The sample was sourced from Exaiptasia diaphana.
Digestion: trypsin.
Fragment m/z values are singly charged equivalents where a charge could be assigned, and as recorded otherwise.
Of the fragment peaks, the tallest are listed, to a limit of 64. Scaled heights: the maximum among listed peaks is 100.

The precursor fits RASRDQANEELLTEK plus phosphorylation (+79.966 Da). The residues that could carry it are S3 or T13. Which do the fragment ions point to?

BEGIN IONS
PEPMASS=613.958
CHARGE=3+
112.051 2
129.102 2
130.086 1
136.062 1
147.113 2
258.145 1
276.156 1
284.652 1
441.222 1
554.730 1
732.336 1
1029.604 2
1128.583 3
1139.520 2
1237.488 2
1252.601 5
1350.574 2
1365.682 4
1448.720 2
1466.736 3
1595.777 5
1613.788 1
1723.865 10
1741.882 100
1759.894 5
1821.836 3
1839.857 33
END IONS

The answer is S3, corresponding to RAS[Phospho]RDQANEELLTEK. Fits S3, not T13: b12++ at 732.336 and b11 at 1350.574.

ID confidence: 99%
Identified fragments: 147.113 = y1, 276.156 = y2, 554.730 = b9++, 1237.488 = b10, 1350.574 = b11, 732.336 = b12++, 129.102 = y1-H2O, 130.086 = y1-NH3, 258.145 = y2-H2O, 284.652 = b5-H3PO4++, 441.222 = b8-H3PO4++, 1139.520 = b10-H3PO4, 1252.601 = b11-H3PO4, 1365.682 = b12-H3PO4, 1466.736 = b13-H3PO4, 1595.777 = b14-H3PO4, 1839.857 = parent